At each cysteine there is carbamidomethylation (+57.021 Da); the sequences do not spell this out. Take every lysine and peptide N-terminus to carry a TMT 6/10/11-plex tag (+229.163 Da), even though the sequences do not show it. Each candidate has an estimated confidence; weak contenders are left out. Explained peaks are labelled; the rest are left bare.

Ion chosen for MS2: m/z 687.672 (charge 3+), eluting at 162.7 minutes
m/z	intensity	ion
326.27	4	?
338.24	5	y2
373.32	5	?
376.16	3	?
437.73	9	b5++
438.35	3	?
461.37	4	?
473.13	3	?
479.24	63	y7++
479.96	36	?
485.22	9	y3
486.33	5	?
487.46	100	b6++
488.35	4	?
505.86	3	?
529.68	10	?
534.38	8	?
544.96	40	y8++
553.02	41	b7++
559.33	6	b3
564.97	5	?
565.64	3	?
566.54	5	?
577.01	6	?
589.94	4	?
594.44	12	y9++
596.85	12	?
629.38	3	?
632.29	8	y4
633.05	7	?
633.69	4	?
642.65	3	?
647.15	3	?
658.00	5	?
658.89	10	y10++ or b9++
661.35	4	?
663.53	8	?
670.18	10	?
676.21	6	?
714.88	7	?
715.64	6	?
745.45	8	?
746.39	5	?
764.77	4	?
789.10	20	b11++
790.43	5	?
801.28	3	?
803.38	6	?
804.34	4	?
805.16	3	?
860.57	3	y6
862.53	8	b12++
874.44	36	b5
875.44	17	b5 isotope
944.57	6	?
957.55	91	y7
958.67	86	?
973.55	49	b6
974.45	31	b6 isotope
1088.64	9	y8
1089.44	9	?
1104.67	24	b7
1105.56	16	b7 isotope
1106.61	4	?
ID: AEEWEVMPDLFFYR
Reliability: 0.99
Formula: C95[13C]4H138N19[15N]O26S | Matched intensity: 65% | Cleavages seen: 8 of 13 | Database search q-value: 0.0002 | Source protein: Small ribosomal subunit protein uS2 (PAPYR_6278, A0ABQ8UFG5) | Protein's organism: Paratrimastix pyriformis | Order not shown by the fragments: A1-E3, W4-E5, D9-L10, Y13-R14

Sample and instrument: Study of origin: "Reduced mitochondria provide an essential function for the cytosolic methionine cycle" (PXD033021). Sampled organism(s): Paratrimastix pyriformis. Conditions of this sample: material: cells; tmt channels: differential centrifugation subcellular fractions (LOPIT). Proteins were digested with trypsin. Mass spectrometer Orbitrap Fusion, fragmentation CID. Low-resolution MS/MS; allow 0.5 m/z on fragment masses.